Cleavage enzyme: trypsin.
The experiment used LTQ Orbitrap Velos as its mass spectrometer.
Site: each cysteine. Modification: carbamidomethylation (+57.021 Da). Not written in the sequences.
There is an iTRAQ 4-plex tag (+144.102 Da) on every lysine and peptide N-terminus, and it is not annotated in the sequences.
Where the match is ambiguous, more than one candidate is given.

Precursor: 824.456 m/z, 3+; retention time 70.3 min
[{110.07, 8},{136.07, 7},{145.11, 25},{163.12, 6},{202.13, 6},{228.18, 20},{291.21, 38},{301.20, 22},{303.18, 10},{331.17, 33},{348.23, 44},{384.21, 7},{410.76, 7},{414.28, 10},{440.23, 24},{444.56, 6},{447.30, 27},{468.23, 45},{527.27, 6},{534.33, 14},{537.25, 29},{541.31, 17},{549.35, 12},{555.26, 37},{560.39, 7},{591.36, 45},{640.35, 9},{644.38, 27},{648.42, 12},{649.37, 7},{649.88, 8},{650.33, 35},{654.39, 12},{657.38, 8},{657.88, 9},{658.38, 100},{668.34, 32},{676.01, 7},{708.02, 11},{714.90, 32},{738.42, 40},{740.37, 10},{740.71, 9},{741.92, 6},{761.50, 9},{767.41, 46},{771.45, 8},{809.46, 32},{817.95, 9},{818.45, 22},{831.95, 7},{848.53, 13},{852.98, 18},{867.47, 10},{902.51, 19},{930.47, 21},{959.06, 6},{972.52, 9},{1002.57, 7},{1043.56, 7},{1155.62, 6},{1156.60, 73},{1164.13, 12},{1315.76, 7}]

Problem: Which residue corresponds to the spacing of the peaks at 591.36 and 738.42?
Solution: The spacing comes out at 147.06. That corresponds to phenylalanine (F), residue mass 147.07.

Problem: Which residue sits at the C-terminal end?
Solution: Lysine, written K.

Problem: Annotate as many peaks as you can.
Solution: 291.21: y1 | 348.23: y2 | 447.30: y3 | 534.33: y4 | 591.36: y5 | 738.42: y6 | 809.46: y7 | 972.52: y8 | 1156.60: y10 | 714.90: y11^2 | 771.45: y12^2 | 852.98: y13^2 | 902.51: y14^2 | 959.06: y15^2 | 1002.57: y16^2 | 202.13: b1 | 331.17: b2 | 468.23: b3 | 555.26: b4 | 668.34: b5 | 767.41: b6 | 384.21: b6^2 | 930.47: b7 | 1043.56: b8 | 1315.76: b9 | 658.38: b9^2 | 831.95: b12^2 | 867.47: b13^2 | 537.25: b4-H2O | 650.33: b5-H2O | 649.37: b9-H2O^2 | 303.18: a2 | 440.23: a3 | 527.27: a4 | 640.35: a5 | 818.45: p-H2O^3 | 549.35: internal-YLK | 648.42: internal-VYLK | 110.07: H immonium | 136.07: Y immonium | 145.11: tag ion | 649.88: b9-H2O^2 13C

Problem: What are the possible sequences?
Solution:
* GEHSIVYLKPSYAFGSVGK, probability 99%

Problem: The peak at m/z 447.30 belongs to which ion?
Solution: The peak at m/z 447.30 is the ion y3, which here means the last 3 residues (VGK), charge 1+.

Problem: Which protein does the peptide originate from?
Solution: Peptidyl-prolyl cis-trans isomerase FKBP4 (FKBP4, Q02790), residues 214 to 232.

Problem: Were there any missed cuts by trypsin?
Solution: The peptide contains none.

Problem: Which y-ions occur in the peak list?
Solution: y1, y2, y3, y4, y5, y6, y7, y8, y10, y11, y12, y13, y14, y15 and y16.